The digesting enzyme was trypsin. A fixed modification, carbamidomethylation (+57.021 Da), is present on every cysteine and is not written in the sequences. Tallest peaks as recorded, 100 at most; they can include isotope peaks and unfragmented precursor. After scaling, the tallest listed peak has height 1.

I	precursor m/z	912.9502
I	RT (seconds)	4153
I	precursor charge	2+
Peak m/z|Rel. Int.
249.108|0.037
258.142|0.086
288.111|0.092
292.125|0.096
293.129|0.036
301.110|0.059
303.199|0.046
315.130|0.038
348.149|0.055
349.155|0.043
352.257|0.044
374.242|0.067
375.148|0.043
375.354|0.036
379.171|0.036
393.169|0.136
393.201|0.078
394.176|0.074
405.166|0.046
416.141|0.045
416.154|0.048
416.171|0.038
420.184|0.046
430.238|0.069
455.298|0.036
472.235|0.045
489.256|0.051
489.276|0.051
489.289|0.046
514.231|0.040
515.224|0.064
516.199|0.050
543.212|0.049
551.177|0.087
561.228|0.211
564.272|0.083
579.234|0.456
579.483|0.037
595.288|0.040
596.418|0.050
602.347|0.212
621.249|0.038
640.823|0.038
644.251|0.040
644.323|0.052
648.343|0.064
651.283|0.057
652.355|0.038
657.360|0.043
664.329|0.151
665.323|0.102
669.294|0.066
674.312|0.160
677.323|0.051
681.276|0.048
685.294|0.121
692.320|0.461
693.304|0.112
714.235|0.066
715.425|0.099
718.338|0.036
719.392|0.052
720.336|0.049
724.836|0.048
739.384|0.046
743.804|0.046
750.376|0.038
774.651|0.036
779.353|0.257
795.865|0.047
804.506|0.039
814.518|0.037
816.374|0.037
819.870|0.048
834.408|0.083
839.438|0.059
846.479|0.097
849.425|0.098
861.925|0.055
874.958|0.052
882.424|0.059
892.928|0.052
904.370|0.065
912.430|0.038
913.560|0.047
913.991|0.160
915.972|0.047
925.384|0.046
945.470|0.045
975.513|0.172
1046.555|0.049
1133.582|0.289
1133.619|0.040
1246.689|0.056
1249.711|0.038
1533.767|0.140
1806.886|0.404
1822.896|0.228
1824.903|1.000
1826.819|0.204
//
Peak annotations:
292.125  b3
293.129  b3 iso1
303.199  y3
374.242  y4
393.169  b4
394.176  b4 iso1
472.235  y5-NH3
489.276  y5
561.228  b6-H2O
579.234  b6
602.347  y6
664.329  a7
674.312  b7-H2O
692.320  b7
715.425  y7
779.353  b8
846.479  y8
975.513  y9
1046.555  y10
1133.582  y11
1246.689  y12
1533.767  y15
1824.903  prec
Top candidate: GAYTGEISAEMLLDAGVK
Confidence: 0.99
Modified residues: none | Monoisotopic mass: 1823.8975 Da | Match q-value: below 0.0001 | Precursor neutral mass: 1823.886 Da | Stretches of unproven order: G1-Y3, G5-E6, G16-K18